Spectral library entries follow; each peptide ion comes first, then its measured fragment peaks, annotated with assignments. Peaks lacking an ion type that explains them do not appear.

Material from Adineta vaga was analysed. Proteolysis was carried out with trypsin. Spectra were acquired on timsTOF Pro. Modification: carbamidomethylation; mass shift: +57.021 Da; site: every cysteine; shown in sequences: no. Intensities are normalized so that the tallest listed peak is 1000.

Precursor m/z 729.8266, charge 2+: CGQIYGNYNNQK
218.061 121 b2
275.173 116 y2
346.117 884 b3
431.210 256 a4
459.204 431 b4
503.262 173 y4
622.268 275 b5
649.296 117 y5-NH3
666.323 476 y5
720.819 179 precursor-H2O++
837.389 980 y7
1000.447 1000 y8
1113.532 353 y9
1224.578 97 y10-NH3
ID confidence: confident

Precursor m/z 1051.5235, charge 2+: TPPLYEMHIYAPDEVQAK
296.163 83 b3
328.201 71 y3-H2O
329.185 114 y3-NH3
342.131 90 int. PDE
346.209 281 y3
409.245 161 b4
445.280 144 y4
471.262 60 int. PPLY
503.252 80 int. PLYE
569.256 89 int. PDEVQ
572.310 294 b5
574.317 451 y5
635.825 60 y11++
640.292 51 int. PDEVQA
683.341 70 b6-H2O
701.351 488 b6
731.341 65 int. PPLYEM
765.869 51 y13++
771.351 141 int. PLYEMH
786.402 1000 y7
804.398 49 a7
814.382 100 b7-H2O
829.384 158 b14++
832.392 402 b7
857.436 606 y8
878.917 107 b15++
941.459 99 a8
942.943 203 b16++
952.466 515 y16++
969.450 432 b8
978.462 129 b17++
1000.995 382 y17++
1020.500 701 y9
1042.511 398 precursor-H2O++
1054.544 91 a9
1082.536 399 b9
1133.581 269 y10
1245.603 154 b10
1246.602 176 b10 M+1
1270.645 155 y11
1316.636 234 b11
1401.677 75 y12
1530.729 72 y13
ID confidence: confident

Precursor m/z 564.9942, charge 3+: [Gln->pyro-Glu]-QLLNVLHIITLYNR
251.151 130 int. LH
327.202 145 int. LNV
338.211 190 b3
364.235 112 int. LHI
452.223 361 y3
452.251 178 b4
457.778 75 b8++
464.264 244 int. NVLH
506.291 85 y8-H2O++
515.298 442 y8++
551.320 184 b5
571.836 109 y9++
621.376 190 b11++
647.379 117 b6-NH3
666.358 1000 y5
678.392 514 y11++
725.926 79 y12-H2O++
779.441 823 y6
784.439 104 b7-NH3
791.487 129 y13++
801.460 534 b7
874.511 134 y7-H2O
892.531 501 y7
914.556 130 b8
1027.628 89 b9
1029.579 144 y8
ID confidence: fairly confident